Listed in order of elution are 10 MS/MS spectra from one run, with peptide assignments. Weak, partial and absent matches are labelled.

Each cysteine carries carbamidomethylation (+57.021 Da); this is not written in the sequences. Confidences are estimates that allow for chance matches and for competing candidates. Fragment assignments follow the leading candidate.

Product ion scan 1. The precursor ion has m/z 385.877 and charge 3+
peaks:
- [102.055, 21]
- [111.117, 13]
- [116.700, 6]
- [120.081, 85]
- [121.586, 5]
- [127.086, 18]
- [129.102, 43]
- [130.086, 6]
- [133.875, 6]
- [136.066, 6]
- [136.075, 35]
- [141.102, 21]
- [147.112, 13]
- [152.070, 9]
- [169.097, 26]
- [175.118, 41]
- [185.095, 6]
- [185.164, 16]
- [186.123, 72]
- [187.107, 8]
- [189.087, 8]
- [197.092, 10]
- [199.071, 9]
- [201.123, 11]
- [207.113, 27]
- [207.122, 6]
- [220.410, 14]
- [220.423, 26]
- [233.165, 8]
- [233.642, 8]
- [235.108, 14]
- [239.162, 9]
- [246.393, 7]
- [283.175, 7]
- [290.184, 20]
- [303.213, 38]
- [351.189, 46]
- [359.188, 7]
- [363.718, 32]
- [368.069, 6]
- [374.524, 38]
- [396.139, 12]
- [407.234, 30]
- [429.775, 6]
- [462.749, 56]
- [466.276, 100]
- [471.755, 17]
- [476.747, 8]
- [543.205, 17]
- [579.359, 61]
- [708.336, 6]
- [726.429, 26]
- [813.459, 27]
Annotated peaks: none made
First choice: unassigned

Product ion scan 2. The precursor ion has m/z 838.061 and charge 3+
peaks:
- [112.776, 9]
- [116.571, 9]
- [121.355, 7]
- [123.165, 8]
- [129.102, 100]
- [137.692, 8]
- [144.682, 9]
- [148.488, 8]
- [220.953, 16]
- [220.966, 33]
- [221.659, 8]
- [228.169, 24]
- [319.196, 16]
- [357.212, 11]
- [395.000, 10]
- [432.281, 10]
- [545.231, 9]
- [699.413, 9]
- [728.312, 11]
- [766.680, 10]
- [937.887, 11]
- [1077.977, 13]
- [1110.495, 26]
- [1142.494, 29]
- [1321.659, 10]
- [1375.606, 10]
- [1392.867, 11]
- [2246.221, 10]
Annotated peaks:
b(2)	228.17
y(10)	1142.49
First choice: KVSFVDIMPHQ(+0.98)SDETSPPPEDR
Estimated confidence: 50%
Runners-up: KVSFVDIMPHQSDETSPPPEDR with an M+1 precursor - 10%
Either deamidation, or the instrument picked a heavier isotope.

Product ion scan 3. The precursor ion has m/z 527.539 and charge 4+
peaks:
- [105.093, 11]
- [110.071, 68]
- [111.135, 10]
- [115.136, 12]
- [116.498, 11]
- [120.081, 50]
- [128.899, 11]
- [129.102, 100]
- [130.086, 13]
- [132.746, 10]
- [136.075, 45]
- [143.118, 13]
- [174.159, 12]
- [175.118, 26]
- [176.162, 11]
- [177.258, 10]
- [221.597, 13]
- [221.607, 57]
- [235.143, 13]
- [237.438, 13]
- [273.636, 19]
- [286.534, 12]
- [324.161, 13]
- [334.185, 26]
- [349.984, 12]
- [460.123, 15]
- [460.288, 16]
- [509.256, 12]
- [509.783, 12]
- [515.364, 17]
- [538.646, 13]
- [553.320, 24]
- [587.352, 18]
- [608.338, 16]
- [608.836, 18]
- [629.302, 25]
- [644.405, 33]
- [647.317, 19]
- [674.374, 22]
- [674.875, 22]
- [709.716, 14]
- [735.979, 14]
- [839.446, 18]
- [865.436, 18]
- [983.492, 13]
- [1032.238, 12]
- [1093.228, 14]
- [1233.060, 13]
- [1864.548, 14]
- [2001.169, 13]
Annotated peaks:
imm. H	110.07
imm. F	120.08
y(1)-H2O	129.10
y(1)-NH3	130.09
b(5)^2	273.64
b(6)^2	324.16
b(3)	334.19
y(7)^2	460.29
y(4)	515.36
y(9)^2	553.32
y(10)-H2O^2	608.34
y(10)-NH3^2	608.84
b(6)-H2O	629.30
y(5)	644.41
b(6)	647.32
y(11)^2	674.37
y(11)^2 M+1	674.88
First choice: (+26.02)-LGHPDTLNQGEFKELVRK
Estimated confidence: 35%

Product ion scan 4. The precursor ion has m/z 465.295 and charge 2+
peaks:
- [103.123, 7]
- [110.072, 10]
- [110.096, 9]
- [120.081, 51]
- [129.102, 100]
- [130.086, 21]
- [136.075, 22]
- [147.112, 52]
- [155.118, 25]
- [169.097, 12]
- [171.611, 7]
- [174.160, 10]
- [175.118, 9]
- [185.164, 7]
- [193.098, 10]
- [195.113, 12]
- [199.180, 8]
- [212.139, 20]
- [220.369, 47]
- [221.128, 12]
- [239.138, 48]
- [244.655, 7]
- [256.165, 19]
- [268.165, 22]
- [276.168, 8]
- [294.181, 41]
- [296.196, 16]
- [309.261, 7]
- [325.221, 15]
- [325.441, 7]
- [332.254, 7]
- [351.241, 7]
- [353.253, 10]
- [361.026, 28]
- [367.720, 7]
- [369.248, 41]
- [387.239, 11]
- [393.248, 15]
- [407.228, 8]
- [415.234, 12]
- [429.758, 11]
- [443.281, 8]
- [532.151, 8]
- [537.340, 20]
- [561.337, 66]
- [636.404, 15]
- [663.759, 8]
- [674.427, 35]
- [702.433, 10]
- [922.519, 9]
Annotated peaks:
imm. F	120.08
y(1)-H2O	129.10
y(1)-NH3	130.09
y(1)	147.11
internal-PA	169.10
b(2)-NH3	239.14
b(2)	256.17
internal-PAV	268.17
y(2)-H2O	276.17
y(2)	294.18
b(3)-H2O	351.24
b(3)	369.25
y(3)	393.25
internal-PAVF	415.23
b(5)	537.34
y(5)	561.34
b(6)	636.40
y(6)	674.43
First choice: (+26.02)-TKIPAVFK
Estimated confidence: 85%
PTMs: an acetaldehyde adduct on the N-terminus
Theoretical neutral mass: 928.5746 Da
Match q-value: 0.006
From protein: Beta-lactoglobulin (LGB, P02754)

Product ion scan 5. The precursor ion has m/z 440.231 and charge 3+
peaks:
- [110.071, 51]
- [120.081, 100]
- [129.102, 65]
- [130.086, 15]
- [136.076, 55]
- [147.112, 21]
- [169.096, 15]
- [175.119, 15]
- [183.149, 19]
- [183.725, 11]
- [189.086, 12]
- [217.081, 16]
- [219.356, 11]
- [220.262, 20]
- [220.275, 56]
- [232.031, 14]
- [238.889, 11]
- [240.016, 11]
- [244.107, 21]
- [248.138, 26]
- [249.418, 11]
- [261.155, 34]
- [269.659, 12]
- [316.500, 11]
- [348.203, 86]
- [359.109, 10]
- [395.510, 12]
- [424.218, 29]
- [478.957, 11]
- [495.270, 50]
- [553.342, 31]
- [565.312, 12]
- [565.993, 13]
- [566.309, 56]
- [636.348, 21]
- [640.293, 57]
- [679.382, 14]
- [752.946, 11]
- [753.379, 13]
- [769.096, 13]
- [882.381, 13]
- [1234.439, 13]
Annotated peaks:
imm. H	110.07
imm. F	120.08
y(1)-H2O	129.10
y(1)-NH3	130.09
imm. Y	136.08
y(1)	147.11
a(2)	183.15
internal-SE-CO	189.09
internal-SE	217.08
b(4)^2	248.14
y(2)	261.16
b(3)	348.20
y(3)	424.22
b(4)	495.27
b(5)	566.31
y(5)	640.29
y(6)	753.38
First choice: (+26.02)-ALHFAISEYNK
Estimated confidence: 85%
PTMs: an acetaldehyde adduct on the N-terminus
Theoretical neutral mass: 1317.6717 Da
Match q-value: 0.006

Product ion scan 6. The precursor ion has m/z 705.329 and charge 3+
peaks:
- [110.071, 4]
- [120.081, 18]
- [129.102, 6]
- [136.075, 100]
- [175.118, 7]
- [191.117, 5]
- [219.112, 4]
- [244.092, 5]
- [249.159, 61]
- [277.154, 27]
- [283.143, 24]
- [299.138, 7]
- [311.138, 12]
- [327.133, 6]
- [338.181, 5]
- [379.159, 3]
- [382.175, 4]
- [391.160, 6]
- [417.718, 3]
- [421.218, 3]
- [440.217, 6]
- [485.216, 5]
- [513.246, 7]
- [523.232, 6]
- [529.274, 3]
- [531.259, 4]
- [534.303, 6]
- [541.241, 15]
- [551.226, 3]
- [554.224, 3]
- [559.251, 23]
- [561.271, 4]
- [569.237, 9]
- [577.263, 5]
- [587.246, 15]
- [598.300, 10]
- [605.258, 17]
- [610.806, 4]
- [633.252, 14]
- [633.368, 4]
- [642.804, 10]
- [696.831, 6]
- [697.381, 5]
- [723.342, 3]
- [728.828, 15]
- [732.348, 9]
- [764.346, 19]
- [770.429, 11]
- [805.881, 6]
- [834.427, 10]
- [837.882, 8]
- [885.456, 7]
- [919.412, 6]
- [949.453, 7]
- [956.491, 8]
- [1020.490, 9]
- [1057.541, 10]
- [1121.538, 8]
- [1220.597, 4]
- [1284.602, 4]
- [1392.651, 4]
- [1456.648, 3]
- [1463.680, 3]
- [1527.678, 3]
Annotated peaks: none made
First choice: unassigned

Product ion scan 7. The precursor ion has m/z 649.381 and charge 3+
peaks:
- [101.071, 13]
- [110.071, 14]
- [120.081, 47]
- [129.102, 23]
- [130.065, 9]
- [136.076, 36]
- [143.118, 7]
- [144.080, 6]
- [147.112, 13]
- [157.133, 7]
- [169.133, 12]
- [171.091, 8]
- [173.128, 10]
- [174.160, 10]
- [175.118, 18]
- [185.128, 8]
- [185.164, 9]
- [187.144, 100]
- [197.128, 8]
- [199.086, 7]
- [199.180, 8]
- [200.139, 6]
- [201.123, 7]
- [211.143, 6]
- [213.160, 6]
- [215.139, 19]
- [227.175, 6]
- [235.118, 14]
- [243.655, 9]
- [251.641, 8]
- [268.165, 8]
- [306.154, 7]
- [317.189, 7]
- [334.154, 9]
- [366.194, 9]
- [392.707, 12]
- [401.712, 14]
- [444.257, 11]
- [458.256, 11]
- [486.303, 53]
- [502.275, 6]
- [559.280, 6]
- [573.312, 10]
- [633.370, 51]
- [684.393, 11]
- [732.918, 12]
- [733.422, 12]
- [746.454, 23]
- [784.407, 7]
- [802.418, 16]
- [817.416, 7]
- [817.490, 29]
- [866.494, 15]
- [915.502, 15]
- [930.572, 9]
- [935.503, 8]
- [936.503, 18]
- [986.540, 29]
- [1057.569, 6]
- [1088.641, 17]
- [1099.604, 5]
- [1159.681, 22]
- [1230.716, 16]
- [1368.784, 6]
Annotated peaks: none made
First choice: no confident match

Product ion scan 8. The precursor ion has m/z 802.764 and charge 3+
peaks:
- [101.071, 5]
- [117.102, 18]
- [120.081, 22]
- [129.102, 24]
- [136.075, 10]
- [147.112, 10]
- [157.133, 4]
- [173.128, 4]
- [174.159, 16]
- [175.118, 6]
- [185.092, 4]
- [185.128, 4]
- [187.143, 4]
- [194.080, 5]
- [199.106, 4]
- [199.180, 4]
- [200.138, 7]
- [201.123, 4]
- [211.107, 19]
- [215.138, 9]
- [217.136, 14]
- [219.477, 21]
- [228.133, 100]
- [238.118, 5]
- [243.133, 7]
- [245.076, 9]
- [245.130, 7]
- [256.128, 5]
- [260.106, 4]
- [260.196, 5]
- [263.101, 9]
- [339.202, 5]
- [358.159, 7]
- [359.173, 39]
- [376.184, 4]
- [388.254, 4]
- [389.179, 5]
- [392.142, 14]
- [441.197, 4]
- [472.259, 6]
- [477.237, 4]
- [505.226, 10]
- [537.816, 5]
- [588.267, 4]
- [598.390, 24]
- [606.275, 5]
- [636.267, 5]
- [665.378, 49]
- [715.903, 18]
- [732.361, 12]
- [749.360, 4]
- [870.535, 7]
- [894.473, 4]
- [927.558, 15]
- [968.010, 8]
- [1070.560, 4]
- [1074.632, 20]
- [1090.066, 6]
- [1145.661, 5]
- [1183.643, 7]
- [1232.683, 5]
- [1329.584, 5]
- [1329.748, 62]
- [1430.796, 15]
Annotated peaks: none made
First choice: unidentified

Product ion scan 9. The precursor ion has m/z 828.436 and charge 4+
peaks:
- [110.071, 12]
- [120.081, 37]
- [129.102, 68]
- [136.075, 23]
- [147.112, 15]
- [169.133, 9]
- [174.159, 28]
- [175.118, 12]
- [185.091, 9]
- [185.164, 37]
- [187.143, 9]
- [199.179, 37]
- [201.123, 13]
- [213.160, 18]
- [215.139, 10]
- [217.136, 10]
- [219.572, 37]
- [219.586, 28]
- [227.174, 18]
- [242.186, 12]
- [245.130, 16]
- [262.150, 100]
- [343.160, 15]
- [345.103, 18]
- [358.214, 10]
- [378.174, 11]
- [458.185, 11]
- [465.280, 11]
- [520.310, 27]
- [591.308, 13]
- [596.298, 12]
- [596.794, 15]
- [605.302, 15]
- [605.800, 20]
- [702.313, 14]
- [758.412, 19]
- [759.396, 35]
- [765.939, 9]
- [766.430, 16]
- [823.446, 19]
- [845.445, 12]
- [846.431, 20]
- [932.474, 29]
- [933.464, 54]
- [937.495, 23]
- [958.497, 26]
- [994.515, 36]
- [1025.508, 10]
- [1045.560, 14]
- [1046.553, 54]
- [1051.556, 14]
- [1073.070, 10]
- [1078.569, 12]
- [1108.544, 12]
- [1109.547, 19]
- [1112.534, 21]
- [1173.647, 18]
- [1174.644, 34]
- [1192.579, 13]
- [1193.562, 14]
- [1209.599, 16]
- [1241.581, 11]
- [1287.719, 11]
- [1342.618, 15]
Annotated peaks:
imm. H	110.07
imm. F	120.08
y(1)	175.12
internal-SP	185.09
internal-IT-CO	187.14
a(2)	199.18
internal-LS	201.12
internal-IT	215.14
internal-IM-CO	217.14
b(2)	227.17
internal-IK	242.19
internal-IM	245.13
y(2)	262.15
internal-LDN	343.16
internal-DND	345.10
internal-IML	358.21
internal-LDND	458.19
b(4)	465.28
y(5)	591.31
b(11)-H2O^2	596.30
b(11)-NH3^2	596.79
b(11)^2	605.30
b(11)^2 M+1	605.80
y(7)	759.40
y(14)^2	766.43
b(7)	823.45
y(8)	846.43
y(9)	933.46
b(8)	937.50
b(9)	994.52
y(10)	1046.55
y(19)^2	1051.56
b(10)	1108.54
y(11)	1174.64
b(11)-NH3	1192.58
b(11)	1209.60
y(12)	1287.72
First choice: IITHPNFNGNTLDNDIMLIKLSSPATLN(+0.98)SR
Estimated confidence: 98%
PTMs: deamidation on N28
Theoretical neutral mass: 3309.7027 Da
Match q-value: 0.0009
From protein: Trypsin (P00761)

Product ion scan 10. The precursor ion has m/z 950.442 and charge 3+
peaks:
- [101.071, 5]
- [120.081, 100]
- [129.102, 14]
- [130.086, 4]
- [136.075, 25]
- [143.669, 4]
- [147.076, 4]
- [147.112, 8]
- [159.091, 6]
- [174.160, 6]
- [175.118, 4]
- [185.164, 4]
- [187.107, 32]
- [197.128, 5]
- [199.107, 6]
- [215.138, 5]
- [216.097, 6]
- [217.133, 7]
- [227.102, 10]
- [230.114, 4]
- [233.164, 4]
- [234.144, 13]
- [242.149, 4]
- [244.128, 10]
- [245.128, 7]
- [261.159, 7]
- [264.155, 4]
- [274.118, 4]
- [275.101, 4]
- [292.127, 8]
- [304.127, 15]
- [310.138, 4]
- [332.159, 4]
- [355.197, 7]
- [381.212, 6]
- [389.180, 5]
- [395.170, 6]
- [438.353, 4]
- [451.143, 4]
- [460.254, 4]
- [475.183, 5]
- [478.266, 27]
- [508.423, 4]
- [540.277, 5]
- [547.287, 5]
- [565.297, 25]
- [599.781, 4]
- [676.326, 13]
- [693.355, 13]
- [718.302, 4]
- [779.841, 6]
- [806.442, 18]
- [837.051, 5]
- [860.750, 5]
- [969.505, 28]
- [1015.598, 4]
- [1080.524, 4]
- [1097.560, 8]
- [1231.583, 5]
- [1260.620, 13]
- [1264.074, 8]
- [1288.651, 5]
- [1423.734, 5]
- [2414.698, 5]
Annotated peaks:
imm. Q	101.07
imm. F	120.08
y(1)-H2O	129.10
y(1)-NH3	130.09
imm. Y	136.08
a(2)	147.08
y(1)	147.11
imm. W	159.09
internal-PE-CO	199.11
internal-QS	216.10
internal-FP-CO	217.13
internal-PE	227.10
y(2)	234.14
internal-LQ	242.15
internal-FP	245.13
internal-YQ	292.13
b(3)-H2O	304.13
internal-SFP	332.16
y(3)	381.21
y(4)-H2O	460.25
internal-PETM(+15.99)	475.18
y(4)	478.27
y(9)-H2O^2	540.28
y(5)-H2O	547.29
y(5)	565.30
y(6)-NH3	676.33
y(6)	693.36
y(7)	806.44
y(8)	969.51
y(9)-NH3	1080.52
y(9)	1097.56
y(10)	1260.62
First choice: SSFPETM(+15.99)NKWN(+0.98)TFYQYLQSPFSK with an M+2 precursor
Estimated confidence: 40%
Runners-up: SSFPETM(+15.99)N(+0.98)KWNTFYQYLQSPFSK with an M+2 precursor - 30%; SSFPETM(+15.99)NKWNTFYQYLQSPFSK with an M+3 precursor - 15%
Either deamidation, or the instrument picked a heavier isotope.
From protein: Protein LEG1 homolog (LEG1, Q6P5S2)

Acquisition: Source organism: Homo sapiens. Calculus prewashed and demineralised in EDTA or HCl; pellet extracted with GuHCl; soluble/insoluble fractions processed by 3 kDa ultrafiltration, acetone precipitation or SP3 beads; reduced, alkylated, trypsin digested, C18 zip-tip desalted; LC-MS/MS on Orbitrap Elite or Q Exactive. Experimental condition: material: ancient dental calculus. The enzyme used for digestion was trypsin.